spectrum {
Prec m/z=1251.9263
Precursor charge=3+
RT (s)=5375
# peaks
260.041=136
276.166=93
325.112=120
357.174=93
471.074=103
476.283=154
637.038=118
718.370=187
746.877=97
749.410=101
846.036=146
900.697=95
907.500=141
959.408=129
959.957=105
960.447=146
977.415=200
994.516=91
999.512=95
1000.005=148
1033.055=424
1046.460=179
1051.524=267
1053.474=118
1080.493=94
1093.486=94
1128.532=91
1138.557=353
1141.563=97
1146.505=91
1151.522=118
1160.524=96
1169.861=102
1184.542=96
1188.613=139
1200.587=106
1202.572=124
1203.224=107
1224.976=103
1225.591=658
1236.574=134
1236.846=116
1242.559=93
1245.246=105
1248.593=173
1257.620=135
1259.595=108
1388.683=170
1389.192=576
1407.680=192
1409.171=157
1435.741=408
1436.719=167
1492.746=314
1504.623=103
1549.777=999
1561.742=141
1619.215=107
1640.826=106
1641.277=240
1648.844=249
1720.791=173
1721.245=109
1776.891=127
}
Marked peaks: y2 +TR = 276.166 | y4 +TV = 476.283 | y7 +SSV = 749.410 | y9 +SA = 907.500 | y10 +S = 994.516 | y11 +G = 1051.524 | y12 +S = 1138.557 | y13 +S = 1225.591 | y15 +PI = 1435.741 | y15^2 = 718.370 | y16 +G = 1492.746 | y16^2 = 746.877 | y17 +G = 1549.777 | y18 +V = 1648.844 | y31^2 = 1389.192 | y34^2 +C[Carbamidomethyl]GQ = 1561.742 | y37^2 +C[Carbamidomethyl]GT = 1720.791 | b9 = 977.415 | b22^2 = 1053.474 | b9-H2O = 959.408 | b25-NH3^2 = 1151.522 | int GAQ[Deamidated]V = 357.174
ID: TVLC[Carbamidomethyl]GTC[Carbamidomethyl]GQPADKASASGSGAQ[Deamidated]VGGPISSGSSASSVTVTR
Certainty: 50%
Close rivals: none found

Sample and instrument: Species listed for the study: Homo sapiens and Mus musculus. Digested with trypsin. Recorded on Q Exactive.